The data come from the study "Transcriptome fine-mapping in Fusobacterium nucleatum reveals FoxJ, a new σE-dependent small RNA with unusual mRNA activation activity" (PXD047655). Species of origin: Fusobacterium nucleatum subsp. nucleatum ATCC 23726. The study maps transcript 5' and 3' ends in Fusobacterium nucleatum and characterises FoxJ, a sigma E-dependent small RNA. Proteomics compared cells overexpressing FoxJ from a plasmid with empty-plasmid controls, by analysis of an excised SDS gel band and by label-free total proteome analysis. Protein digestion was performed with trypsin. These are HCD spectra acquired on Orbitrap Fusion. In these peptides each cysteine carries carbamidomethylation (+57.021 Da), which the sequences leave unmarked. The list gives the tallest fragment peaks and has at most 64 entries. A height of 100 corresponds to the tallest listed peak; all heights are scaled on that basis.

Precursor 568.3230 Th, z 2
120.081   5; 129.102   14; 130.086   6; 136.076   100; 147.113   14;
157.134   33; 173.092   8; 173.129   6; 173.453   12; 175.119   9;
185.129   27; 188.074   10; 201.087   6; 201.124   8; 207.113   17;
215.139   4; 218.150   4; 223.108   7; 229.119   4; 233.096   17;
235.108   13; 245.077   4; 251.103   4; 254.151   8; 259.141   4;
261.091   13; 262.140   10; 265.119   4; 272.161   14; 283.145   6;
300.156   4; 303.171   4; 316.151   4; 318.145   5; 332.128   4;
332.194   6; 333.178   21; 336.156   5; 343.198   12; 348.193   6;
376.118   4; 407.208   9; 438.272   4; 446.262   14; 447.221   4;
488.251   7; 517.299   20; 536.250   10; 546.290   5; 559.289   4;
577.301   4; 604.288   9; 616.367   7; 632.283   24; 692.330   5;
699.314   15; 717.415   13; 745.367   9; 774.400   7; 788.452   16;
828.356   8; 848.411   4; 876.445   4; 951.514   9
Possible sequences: {"LAYATVAIADK": "confident, 99%"}
Monoisotopic mass: 1134.6285 Da
Mass error: +2.6 ppm
Cleavages seen: 9 of 10
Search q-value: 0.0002
Neutral mass: 1134.631 Da
Order not shown by the fragments: L1-A2
Assignments: y1-H2O 129.102, y1-NH3 130.086, immonium Y 136.076, y1 147.113, a2 157.134, int. AT 173.092, int. TV-CO 173.129, b2 185.129, int. TV 201.124, int. AY-CO 207.113, int. AY 235.108, int. ATV-H2O 254.151, y2 262.140, int. ATV 272.161, int. IAD 300.156, y3-NH3 316.151, int. YAT-H2O 318.145, y3 333.178, int. YAT 336.156, int. ATVA 343.198, b3 348.193, y4 446.262, y5 517.299, y6 616.367, y7 717.415, y8 788.452, y9 951.514